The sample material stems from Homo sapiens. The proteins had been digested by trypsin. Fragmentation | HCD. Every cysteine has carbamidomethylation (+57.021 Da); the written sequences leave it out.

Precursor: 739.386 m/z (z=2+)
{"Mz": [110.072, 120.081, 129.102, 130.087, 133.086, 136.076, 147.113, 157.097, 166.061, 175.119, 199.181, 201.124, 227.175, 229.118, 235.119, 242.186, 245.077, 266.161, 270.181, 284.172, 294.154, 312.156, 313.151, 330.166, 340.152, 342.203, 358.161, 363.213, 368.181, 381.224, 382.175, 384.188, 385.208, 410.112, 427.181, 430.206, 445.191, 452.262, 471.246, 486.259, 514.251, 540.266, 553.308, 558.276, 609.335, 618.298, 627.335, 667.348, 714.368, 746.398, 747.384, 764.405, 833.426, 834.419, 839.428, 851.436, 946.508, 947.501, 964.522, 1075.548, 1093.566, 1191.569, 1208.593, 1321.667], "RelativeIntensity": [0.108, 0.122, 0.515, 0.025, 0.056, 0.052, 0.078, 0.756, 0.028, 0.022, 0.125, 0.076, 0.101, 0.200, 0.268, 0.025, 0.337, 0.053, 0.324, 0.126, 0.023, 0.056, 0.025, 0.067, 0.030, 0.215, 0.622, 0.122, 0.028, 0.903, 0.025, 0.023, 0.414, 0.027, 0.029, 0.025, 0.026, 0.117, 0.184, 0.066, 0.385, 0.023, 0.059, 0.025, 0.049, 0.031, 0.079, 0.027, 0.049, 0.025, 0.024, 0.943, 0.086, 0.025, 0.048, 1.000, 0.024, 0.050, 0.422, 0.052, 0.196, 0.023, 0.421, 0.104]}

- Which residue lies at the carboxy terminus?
  K, lysine.

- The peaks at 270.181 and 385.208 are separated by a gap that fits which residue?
  A gap of 115.027 fits aspartate (D), residue mass 115.027.

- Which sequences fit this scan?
  [+43.0058]-LLDELSPNTAPHK (0.99)

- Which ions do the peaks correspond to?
  y1 (147.113); y2 (284.172); y3 (381.224); y4 (452.262); y5 (553.308); y6 (667.348); y7 (764.405); y8 (851.436); y9 (964.522); y10 (1093.566); y11 (1208.593); y12 (1321.667); b1 (157.097); b2 (270.181); b3 (385.208); b4 (514.251); b5 (627.335); b6 (714.368); y1-NH3 (130.087); y2-H2O (266.161); y3-H2O (363.213); y7-H2O (746.398); y7-NH3 (747.384); y8-H2O (833.426); y9-H2O (946.508); y9-NH3 (947.501); y10-H2O (1075.548); y11-NH3 (1191.569); a1 (129.102); a2 (242.186); a4 (486.259); LS internal (201.124); LD internal (229.118); PH internal (235.119); DE internal (245.077); ELS-H2O internal (312.156); PNT internal (313.151); ELS internal (330.166); LDE-H2O internal (340.152); LDE internal (358.161); PNTA internal (384.188); DELS internal (445.191); LDEL internal (471.246); PNTAPH internal (618.298); immonium H (110.072)

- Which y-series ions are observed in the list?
  y1, y2, y3, y4, y5, y6, y7, y8, y9, y10, y11 and y12.